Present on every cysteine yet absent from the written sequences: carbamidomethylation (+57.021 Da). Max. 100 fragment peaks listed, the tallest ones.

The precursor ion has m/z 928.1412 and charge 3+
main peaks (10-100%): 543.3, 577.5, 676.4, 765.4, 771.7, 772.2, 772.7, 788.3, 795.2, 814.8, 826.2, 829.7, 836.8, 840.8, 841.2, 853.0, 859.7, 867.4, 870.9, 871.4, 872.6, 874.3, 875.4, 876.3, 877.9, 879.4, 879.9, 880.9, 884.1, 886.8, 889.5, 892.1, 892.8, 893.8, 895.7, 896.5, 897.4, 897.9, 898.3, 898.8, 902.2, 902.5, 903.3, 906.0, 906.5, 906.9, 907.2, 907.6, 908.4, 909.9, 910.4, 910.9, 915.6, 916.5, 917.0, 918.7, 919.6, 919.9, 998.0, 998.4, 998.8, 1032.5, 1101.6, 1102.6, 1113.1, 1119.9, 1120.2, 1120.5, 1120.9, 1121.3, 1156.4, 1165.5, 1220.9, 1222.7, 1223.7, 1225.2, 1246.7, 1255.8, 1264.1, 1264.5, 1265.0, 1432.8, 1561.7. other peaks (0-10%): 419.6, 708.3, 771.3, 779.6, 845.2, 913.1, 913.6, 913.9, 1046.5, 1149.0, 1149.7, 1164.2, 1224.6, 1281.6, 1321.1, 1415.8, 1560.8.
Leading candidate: AAISESNDSPFKNAKPVEGIFFGTQK
Conf.: high
PTMs: none; Molecular formula: C125H192N32O40; Monoisotopic mass: 2781.3974 Da; Precursor mass error: +1.6 ppm; Share of listed intensity explained: 22%; Backbone bonds with an ion: 9 of 25; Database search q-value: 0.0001; Stretches of unproven order: A1-I3, S6-D8, F11-A14, V17-K26
Marked peaks: b8-NH3 or y21(3+) = 771.3; b8 = 788.3; b16(2+) = 829.7; b9 = 875.4; b9+i = 876.3; y16(2+) = 906.0; y18(2+) = 998.0; y21(2+) = 1156.4; y22(2+) = 1220.9; y11 = 1222.7; y11+i = 1223.7; y23(2+) = 1264.1; b14 = 1432.8; b15 = 1560.8

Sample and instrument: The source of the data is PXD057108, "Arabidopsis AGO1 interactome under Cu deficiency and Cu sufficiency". The sample was taken from Arabidopsis thaliana. Conditions of this sample: strain: Col-0; material: seedlings; time: 12 days growth; extract: Strep-Tactin affinity purification of TST-AGO1 complexes. Digestion of the proteins employed trypsin. Spectra were recorded on Orbitrap Fusion using CID fragmentation. Expect fragment mass errors of up to 0.5 m/z.